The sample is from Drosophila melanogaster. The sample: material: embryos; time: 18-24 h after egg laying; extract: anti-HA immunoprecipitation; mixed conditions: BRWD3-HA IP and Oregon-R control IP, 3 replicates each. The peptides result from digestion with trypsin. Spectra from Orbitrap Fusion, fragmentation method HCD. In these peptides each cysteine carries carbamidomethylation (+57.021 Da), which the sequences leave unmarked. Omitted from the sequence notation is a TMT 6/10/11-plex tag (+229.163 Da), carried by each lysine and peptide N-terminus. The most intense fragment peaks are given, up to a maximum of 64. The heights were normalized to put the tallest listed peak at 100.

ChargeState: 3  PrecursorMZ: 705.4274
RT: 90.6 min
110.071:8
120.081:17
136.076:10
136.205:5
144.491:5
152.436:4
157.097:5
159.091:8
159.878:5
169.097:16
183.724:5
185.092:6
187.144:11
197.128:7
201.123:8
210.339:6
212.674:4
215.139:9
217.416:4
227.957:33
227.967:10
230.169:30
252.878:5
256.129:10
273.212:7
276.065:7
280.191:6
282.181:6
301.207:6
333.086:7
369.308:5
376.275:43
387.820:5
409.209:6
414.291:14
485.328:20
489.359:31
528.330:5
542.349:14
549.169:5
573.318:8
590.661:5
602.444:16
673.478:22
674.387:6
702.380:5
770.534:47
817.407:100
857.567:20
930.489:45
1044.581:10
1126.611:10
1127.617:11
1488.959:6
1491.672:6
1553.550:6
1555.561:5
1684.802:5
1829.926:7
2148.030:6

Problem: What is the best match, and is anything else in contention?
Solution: ALAGCDLLTISPALLK
Match probability: 0.99
Other contenders: none

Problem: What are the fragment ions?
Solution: internal SP-CO (157.10) | internal PA (169.10) | internal SP (185.09) | internal LT-CO (187.14) | internal LT-H2O (197.13) | internal IS (201.12) | internal LT (215.14) | cleaved tag (230.17) | internal SPA (256.13) | a1 (273.21) | internal CD (276.07) | internal PAL (282.18) | b1 (301.21) | internal GCD (333.09) | y1 (376.28) | b2 (414.29) | b3 (485.33) | y2 (489.36) | b4 (542.35) | y3 (602.44) | y4 (673.48) | a5 (674.39) | b5 (702.38) | y5 (770.53) | b6 (817.41) | y6 (857.57) | b7 (930.49) | b9-H2O (1126.61) | b9-H2O isotope (1127.62)

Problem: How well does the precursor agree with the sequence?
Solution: By calculation the m/z is 705.4268, which means an error of +0.8 ppm.

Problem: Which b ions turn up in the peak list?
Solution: b1, b2, b3, b4, b5, b6 and b7.

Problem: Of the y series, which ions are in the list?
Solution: y1, y2, y3, y4, y5 and y6.

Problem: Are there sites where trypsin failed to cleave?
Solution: Zero.